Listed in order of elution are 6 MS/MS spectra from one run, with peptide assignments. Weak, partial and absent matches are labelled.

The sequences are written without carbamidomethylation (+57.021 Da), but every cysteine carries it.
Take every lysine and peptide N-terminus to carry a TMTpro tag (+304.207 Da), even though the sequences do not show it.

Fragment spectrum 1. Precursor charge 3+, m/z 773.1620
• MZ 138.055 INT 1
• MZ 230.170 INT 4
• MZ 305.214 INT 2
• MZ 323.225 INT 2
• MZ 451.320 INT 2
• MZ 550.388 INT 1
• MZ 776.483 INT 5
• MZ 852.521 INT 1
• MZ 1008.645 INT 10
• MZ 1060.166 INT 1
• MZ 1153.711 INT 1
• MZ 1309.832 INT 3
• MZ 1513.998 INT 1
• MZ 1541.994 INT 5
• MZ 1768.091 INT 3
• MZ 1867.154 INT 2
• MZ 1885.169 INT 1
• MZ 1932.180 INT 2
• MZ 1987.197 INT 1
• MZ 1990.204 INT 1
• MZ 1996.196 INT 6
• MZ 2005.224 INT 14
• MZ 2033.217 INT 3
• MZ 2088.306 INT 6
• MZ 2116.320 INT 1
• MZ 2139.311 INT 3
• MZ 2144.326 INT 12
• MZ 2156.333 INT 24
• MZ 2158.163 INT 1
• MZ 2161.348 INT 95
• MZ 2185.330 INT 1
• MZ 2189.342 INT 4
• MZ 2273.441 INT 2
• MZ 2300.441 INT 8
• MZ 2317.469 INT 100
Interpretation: RKDTKPEVK (90%)
Assigned peaks: {"whole tag": 305.214, "y1": 451.320, "y2": 550.388, "y4": 776.483, "b3": 1008.645, "y6": 1309.832, "a5": 1513.998, "b5": 1541.994, "b7": 1768.091, "b8": 1867.154, "p": 2317.469}

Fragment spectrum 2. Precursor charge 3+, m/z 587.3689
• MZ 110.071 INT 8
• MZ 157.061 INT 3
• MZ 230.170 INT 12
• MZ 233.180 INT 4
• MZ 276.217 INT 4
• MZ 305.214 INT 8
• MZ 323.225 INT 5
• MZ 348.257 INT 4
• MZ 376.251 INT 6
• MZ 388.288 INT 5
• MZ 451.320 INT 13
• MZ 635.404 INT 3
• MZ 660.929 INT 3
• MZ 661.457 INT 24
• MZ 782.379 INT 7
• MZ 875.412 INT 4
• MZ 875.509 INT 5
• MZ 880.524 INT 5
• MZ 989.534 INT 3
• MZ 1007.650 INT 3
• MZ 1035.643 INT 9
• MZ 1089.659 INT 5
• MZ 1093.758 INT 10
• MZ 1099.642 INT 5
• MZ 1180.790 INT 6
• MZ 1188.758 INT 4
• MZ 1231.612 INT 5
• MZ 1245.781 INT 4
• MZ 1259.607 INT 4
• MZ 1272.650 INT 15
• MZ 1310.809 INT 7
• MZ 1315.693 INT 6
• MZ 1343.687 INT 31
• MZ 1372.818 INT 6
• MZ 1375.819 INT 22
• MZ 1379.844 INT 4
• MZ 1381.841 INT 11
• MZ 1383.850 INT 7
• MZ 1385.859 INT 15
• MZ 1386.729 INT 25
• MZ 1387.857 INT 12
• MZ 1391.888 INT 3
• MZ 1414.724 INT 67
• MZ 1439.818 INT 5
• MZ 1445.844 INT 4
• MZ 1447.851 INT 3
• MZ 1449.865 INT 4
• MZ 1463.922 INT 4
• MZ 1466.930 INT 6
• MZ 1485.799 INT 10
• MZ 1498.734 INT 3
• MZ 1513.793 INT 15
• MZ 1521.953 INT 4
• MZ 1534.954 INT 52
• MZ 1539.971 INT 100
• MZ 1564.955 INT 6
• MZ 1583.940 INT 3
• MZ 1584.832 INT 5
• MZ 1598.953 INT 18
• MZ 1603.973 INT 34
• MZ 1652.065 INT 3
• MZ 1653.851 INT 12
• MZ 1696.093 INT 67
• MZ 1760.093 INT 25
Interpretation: AGM(ox)SKPIK (90%)
Assigned peaks: {"whole tag": 305.214, "a1": 348.257, "b1": 376.251, "y1": 451.320, "y3": 661.457, "b5-CH4SO": 1035.643, "y4": 1093.758, "b5": 1099.642, "y5": 1180.790, "b7-CH4SO": 1245.781, "y6-NH3": 1310.809, "p": 1760.093}

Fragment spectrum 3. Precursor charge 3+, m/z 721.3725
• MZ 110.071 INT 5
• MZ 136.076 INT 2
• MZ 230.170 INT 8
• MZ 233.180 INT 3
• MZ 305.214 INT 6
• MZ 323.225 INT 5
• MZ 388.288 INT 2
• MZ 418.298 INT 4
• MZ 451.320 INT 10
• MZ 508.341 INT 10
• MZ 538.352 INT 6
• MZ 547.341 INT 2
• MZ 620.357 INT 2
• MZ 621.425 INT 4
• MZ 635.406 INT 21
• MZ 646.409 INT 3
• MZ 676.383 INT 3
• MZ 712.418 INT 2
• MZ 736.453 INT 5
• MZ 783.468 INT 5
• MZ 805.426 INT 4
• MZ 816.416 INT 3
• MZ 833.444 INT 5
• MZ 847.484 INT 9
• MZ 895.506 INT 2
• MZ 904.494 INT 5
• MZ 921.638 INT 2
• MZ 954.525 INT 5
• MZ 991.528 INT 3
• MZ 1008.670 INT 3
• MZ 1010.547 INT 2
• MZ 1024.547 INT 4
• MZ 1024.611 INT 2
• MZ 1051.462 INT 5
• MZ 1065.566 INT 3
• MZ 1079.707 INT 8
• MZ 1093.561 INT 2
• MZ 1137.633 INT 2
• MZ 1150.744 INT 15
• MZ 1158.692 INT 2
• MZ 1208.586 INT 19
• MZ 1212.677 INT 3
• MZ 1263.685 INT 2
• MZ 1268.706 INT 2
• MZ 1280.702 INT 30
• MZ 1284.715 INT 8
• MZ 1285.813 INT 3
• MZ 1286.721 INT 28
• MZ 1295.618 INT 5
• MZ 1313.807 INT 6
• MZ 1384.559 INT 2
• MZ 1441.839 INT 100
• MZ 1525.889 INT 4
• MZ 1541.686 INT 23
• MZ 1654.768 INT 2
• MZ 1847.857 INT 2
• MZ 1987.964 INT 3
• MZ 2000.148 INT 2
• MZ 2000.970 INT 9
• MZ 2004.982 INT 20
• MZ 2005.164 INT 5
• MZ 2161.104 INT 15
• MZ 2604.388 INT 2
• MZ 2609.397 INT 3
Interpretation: REENPYDSMDIGK (99%)
Assigned peaks: {"imm(Y)": 136.076, "whole tag": 305.214, "y1": 451.320, "y2": 508.341, "y3": 621.425, "y4": 736.453, "b4-NH3": 816.416, "b4": 833.444, "y6": 954.525, "a6": 1065.566, "b6": 1093.561, "b7": 1208.586, "b8": 1295.618, "b10": 1541.686, "b11": 1654.768}

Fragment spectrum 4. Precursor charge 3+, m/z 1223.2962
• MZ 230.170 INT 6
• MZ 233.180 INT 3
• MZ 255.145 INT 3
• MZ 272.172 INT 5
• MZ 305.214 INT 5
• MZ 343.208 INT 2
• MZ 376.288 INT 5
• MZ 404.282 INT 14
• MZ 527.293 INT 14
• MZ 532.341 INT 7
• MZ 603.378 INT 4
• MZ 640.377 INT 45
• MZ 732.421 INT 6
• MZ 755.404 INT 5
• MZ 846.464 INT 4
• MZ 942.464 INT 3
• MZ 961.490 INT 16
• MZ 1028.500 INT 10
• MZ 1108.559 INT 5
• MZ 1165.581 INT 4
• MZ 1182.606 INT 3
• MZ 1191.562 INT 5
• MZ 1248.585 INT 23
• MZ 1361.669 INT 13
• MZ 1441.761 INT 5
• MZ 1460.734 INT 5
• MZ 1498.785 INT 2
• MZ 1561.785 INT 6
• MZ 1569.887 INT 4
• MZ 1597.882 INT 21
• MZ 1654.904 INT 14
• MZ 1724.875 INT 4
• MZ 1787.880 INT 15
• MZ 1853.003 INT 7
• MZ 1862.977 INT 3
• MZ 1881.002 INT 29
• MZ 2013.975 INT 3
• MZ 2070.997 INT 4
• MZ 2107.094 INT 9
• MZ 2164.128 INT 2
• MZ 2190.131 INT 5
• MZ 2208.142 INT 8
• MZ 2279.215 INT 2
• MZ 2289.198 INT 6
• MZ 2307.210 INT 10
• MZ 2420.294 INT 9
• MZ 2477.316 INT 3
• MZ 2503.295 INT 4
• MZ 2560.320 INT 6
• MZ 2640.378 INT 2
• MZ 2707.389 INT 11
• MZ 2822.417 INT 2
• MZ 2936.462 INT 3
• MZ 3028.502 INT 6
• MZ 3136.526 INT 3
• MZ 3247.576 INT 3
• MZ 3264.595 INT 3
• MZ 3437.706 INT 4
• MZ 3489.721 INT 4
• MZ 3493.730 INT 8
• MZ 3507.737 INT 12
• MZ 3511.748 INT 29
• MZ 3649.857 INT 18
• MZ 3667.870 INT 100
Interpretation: VQAENDFGKGPEPETVIGYSGEDLPSAPR (99%)
Assigned peaks: {"y2-NH3": 255.145, "y2": 272.172, "whole tag": 305.214, "y3": 343.208, "a1": 376.288, "b1": 404.282, "y5": 527.293, "b2": 532.341, "b3": 603.378, "y6": 640.377, "b4": 732.421, "y7": 755.404, "b5": 846.464, "b6": 961.490, "y10": 1028.500, "b7": 1108.559, "b8": 1165.581, "y11": 1191.562, "y12": 1248.585, "y13": 1361.669, "y14": 1460.734, "y15": 1561.785, "a9": 1569.887, "b9": 1597.882, "b10": 1654.904, "y17": 1787.880, "a12": 1853.003, "b12-H2O": 1862.977, "b12": 1881.002, "y19": 2013.975, "y20": 2070.997, "b14": 2107.094, "b15-H2O": 2190.131, "b15": 2208.142, "a16": 2279.215, "b16-H2O": 2289.198, "b16": 2307.210, "b17": 2420.294, "b18": 2477.316, "y21": 2503.295, "y22": 2560.320, "b19": 2640.378, "y23": 2707.389, "y24": 2822.417, "y25": 2936.462, "b23": 3028.502, "y27": 3136.526, "y28-NH3": 3247.576, "y28": 3264.595, "p": 3667.870}

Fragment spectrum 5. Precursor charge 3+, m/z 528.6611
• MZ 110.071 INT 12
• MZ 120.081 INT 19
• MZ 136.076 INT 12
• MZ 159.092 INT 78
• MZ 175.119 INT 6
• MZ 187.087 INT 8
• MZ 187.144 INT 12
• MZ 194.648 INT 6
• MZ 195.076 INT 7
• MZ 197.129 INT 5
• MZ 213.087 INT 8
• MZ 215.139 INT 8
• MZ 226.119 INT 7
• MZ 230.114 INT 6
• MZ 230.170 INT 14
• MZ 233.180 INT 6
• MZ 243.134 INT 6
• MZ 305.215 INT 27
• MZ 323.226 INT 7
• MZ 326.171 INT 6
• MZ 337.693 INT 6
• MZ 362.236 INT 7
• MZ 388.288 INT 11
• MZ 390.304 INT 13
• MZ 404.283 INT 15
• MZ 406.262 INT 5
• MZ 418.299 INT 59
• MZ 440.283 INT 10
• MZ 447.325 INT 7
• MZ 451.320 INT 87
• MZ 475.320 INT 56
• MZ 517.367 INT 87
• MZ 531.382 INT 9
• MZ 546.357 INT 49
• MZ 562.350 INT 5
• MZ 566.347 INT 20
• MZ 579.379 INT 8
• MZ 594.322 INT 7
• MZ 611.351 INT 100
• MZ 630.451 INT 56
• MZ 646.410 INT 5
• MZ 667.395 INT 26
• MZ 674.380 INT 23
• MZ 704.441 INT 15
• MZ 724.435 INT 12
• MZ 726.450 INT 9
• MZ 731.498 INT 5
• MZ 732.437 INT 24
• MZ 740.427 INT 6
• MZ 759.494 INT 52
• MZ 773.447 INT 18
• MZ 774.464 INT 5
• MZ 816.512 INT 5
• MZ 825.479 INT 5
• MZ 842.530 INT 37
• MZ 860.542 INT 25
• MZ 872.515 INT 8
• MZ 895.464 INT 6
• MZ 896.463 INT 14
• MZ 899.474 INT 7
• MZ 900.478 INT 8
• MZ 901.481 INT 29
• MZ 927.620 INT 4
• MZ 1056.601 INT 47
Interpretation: LVLETLCK (99%)
Assigned peaks: {"TL-CO internal": 187.144, "TL-H2O internal": 197.129, "TL internal": 215.139, "LE internal": 243.134, "whole tag": 305.215, "a1": 390.304, "b1": 418.299, "y1": 451.320, "b2": 517.367, "y2-NH3": 594.322, "y2": 611.351, "b3": 630.451, "y3": 724.435, "a4": 731.498, "b4": 759.494, "y4": 825.479, "b5-H2O": 842.530, "b5": 860.542}

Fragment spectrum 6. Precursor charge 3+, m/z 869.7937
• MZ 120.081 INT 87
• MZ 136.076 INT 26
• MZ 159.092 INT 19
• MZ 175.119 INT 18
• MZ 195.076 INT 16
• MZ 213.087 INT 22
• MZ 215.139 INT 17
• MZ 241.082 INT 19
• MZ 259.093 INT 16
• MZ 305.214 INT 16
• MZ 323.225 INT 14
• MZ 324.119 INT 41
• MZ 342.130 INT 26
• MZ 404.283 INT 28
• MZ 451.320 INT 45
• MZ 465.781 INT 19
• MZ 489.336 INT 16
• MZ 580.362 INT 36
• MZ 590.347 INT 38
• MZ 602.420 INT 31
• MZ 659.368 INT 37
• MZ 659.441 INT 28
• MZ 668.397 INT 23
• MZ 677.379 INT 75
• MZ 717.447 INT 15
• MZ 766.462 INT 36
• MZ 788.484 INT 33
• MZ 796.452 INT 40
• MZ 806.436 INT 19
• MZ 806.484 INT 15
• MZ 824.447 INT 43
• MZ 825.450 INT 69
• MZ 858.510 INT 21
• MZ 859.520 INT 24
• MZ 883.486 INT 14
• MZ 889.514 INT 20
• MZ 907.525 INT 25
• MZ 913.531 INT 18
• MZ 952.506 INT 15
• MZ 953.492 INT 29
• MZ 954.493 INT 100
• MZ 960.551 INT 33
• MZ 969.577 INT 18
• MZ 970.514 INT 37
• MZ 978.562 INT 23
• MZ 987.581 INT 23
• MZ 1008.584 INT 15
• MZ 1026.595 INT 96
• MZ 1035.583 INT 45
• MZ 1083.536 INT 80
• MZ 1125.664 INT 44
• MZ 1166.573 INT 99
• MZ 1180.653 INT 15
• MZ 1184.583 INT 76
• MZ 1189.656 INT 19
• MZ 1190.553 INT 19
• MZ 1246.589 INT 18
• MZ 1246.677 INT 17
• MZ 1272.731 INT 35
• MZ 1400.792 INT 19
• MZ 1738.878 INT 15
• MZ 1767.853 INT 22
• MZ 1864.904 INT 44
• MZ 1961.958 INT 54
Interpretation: SLYQSSPLFGM(ox)YFSVEK (50%) or SIYQSSPLFGM(ox)YFSVEK (50%)
Assigned peaks, taking the likeliest candidate: {"imm(F)": 120.081, "imm(Y)": 136.076, "whole tag": 305.214, "y1": 451.320, "y2": 580.362, "b3": 668.397, "y4": 766.462, "b4": 796.452, "b5": 883.486, "y5": 913.531, "b6-H2O": 952.506, "b6-NH3": 953.492, "b6": 970.514, "b8": 1180.653}

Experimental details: The sample was sourced from Rattus norvegicus. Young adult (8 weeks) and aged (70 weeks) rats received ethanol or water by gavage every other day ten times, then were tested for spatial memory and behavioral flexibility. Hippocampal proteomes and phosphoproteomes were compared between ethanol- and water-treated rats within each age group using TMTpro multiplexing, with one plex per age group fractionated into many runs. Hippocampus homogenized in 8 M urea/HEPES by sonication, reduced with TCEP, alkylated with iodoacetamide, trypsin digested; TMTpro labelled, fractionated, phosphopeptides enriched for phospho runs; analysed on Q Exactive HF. Sample conditions: material: hippocampus; time: young adult (8 weeks old at start); tmt mix: ethanol gavage and water gavage rats; fraction: 16. Proteolysis was carried out with trypsin. Which instrument? Q Exactive HF.